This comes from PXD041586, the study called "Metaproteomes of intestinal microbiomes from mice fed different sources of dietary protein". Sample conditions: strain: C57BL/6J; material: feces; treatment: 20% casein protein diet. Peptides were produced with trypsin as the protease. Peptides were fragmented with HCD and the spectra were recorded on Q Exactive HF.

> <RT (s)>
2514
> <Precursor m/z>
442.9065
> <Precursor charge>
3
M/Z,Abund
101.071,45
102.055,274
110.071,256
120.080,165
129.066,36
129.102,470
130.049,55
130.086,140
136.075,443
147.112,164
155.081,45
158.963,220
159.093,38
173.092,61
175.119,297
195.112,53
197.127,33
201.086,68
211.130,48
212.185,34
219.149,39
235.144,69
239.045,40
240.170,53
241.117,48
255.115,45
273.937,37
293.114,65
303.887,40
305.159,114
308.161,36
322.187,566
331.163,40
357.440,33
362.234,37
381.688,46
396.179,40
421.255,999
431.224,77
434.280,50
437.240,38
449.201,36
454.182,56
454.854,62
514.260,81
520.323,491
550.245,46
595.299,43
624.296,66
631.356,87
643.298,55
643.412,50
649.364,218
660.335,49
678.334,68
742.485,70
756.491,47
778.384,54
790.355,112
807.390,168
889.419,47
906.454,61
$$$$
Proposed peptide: KKYEEEVVFR
Certainty: 99%
Calculated monoisotopic mass: 1325.6980 Da
Precursor error: -0.2 ppm
Cleavages seen: 6 of 9
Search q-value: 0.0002
Observed mass: 1325.698 Da
Fragment matches: 102.055 Imm-E, 120.080 Imm-F, 129.102 b2++, 136.075 Imm-Y, 175.119 y1+, 211.130 y3++, 240.170 b2-NH3+, 293.114 int. YE, 305.159 y2-NH3+, 322.187 y2+, 331.163 b5-NH3++, 421.255 y3+, 520.323 y4+, 550.245 int. KYEE, 631.356 y5-H2O+, 649.364 y5+, 660.335 b5-H2O+, 790.355 b6-NH3+, 807.390 b6+, 889.419 b7-NH3+, 906.454 b7+